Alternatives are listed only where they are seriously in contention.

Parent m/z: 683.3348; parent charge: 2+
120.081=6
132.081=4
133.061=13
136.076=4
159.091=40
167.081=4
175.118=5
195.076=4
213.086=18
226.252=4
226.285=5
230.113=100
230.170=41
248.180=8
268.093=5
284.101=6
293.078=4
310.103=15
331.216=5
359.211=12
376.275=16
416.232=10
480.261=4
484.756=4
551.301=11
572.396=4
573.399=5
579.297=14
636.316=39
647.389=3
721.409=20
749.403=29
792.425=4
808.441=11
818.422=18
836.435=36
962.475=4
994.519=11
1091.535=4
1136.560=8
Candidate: [+229.1629]-EGYGLSWNPN (confidence 0.99)
Formula: C59[13C]4H89N14[15N]O19; Calculated monoisotopic mass: 1364.6564 Da; Matched intensity: 77%; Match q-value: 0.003; Species: Homo sapiens; Neutral mass: 1364.655 Da; Peptide ends: one end was not made by the enzyme; Residues whose order the peaks leave open: W7-N8
Annotated peaks:
120.081=6 [?]
132.081=4 [?]
133.061=13 [y_1]
136.076=4 [Imm-Y]
159.091=40 [Imm-W]
167.081=4 [?]
175.118=5 [?]
195.076=4 [?]
213.086=18 [y_2-NH3]
226.252=4 [?]
226.285=5 [?]
230.113=100 [y_2]
230.170=41 [intact tag]
248.180=8 [?]
268.093=5 [?]
284.101=6 [?]
293.078=4 [?]
310.103=15 [?]
331.216=5 [a_1]
359.211=12 [b_1]
376.275=16 [?]
416.232=10 [b_2]
480.261=4 [?]
484.756=4 [?]
551.301=11 [a_3]
572.396=4 [?]
573.399=5 [?]
579.297=14 [b_3]
636.316=39 [b_4]
647.389=3 [?]
721.409=20 [a_5]
749.403=29 [b_5]
792.425=4 [?]
808.441=11 [a_6]
818.422=18 [b_6-H2O]
836.435=36 [b_6]
962.475=4 [?]
994.519=11 [?]
1091.535=4 [?]
1136.560=8 [b_8]

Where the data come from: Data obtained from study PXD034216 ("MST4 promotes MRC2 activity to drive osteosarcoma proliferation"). The sample was sourced from Homo sapiens. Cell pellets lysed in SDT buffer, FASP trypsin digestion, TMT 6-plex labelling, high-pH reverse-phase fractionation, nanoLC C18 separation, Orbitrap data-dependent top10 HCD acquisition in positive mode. Conditions of this sample: strain: SaOS-2; material: osteosarcoma cells; tmt mix: MST4 overexpression and empty vector control, three replicates each. Cleaved with trypsin. Fragmentation: HCD; instrument: Orbitrap Fusion.